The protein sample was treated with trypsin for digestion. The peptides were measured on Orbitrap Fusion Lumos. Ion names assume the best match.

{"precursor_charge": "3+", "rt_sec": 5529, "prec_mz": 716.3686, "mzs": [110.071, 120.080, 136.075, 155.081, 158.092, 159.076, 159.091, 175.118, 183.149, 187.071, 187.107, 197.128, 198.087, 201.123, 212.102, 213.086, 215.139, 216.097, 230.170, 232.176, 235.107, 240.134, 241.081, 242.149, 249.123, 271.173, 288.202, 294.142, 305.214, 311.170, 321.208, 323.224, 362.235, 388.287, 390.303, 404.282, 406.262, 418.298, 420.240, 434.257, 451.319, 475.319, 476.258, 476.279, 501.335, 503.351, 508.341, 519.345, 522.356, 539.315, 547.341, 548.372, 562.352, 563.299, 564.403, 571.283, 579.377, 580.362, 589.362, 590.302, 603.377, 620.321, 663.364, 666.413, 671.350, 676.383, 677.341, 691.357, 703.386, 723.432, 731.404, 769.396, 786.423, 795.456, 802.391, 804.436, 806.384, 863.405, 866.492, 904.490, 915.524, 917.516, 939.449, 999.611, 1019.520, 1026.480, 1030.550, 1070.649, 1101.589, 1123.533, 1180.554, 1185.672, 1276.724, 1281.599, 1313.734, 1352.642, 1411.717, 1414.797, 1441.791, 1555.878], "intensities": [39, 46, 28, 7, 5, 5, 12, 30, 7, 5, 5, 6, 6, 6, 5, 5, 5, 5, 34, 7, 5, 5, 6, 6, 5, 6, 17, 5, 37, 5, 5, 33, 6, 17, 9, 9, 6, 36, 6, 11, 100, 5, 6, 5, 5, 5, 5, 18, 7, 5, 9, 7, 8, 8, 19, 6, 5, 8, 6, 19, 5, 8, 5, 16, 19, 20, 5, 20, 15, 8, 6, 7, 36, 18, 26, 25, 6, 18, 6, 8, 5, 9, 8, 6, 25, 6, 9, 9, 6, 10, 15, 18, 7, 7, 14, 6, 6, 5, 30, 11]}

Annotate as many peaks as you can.
175.118 -> y1+ +R, 671.350 -> y5+, 802.391 -> y6+ +M, 939.449 -> y7+ +H, 1026.480 -> y8+ +S, 1123.533 -> y9+ +P, 1180.554 -> y10+ +G, 1281.599 -> y11+ +T, 1352.642 -> y12+ +A, 418.298 -> b1+ +(+304.21)-L, 519.345 -> b2+ +T, 666.413 -> b3+ +F, 795.456 -> b4+ +E, 866.492 -> b5+ +A, 158.092 -> y1-NH3+, 501.335 -> b2-H2O+, 390.303 -> a1+, 110.071 -> immonium H, 120.080 -> immonium F, 136.075 -> immonium Y, 305.214 -> intact tag

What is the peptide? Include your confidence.
1) (+304.21)-LTFEATGPSHMSFYVR - 0.99

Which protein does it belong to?
Endoplasmic reticulum metallopeptidase 1 (Ermp1, Q3UVK0), residues 784 to 799.

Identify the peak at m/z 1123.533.
m/z 1123.533 is identified as y9+, representing the last 9 residues (PSHMSFYVR), charge 1+.